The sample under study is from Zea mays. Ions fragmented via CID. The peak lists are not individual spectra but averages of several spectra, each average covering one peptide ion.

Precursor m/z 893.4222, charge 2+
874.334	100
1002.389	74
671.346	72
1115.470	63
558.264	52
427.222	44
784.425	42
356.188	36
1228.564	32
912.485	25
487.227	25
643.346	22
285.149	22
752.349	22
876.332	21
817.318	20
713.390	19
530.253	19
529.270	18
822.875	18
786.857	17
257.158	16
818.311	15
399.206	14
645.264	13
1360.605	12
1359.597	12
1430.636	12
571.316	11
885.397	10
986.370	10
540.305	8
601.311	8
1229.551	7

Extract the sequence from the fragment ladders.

For the precursor at m/z 893.4222 in charge state 2+, the neutral mass is 1784.830 Da.

y series (read from the C-terminus; start 19.018, water plus a proton):
y(n) 399.206: +380.188 = residues left unassigned
y(n) 530.253: +131.047 = M
y(n) 645.264: +115.011 = D
y(n) 817.318: +172.054 = a mass that would fit D + G
y(n) 874.334: +57.016 = G
y(n) 1002.389: +128.055 = Q
y(n) 1115.470: +113.081 = L/I
y(n) 1228.564: +113.094 = L/I
y(n) 1359.597: +131.033 = M
y(n) 1430.636: +71.039 = A
Remainder from the last y ion to MH+: 355.20 = residues left unassigned

Series: b; read from: N-terminus; start: a proton (1.007):
b(n) 285.149: +284.142 = a mass that would fit F + H, or Q + R
b(n) 356.188: +71.039 = A
b(n) 427.222: +71.034 = A
b(n) 558.264: +131.042 = M
b(n) 671.346: +113.082 = L/I
b(n) 784.425: +113.079 = L/I
b(n) 912.485: +128.060 = Q

Combined: [gap 284.142]AAMLLQG[gap 172.054]DM[gap 380.188]. These steps give only the mass of each gap. Each L may be isoleucine.

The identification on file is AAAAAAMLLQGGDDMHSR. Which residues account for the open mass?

284.142: AAAA, 284.148 by calculation
172.054: GD, 172.048 by calculation
380.188: HSR, 380.192 by calculation
Whole peptide: calculated 1784.830 Da, measured 1784.830.

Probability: 99%
Assignments: y3 399.206, y4 530.253, y5 645.264, y7 817.318, y8 874.334, y9 1002.389, y10 1115.470, y11 1228.564, y12 1359.597, y13 1430.636, y15^2 786.857, b4 285.149, b5 356.188, b6 427.222, b7 558.264, b8 671.346, b9 784.425, b10 912.485, a4 257.158, a8 643.346, y7+i 818.311, y11+i 1229.551, y12+i 1360.605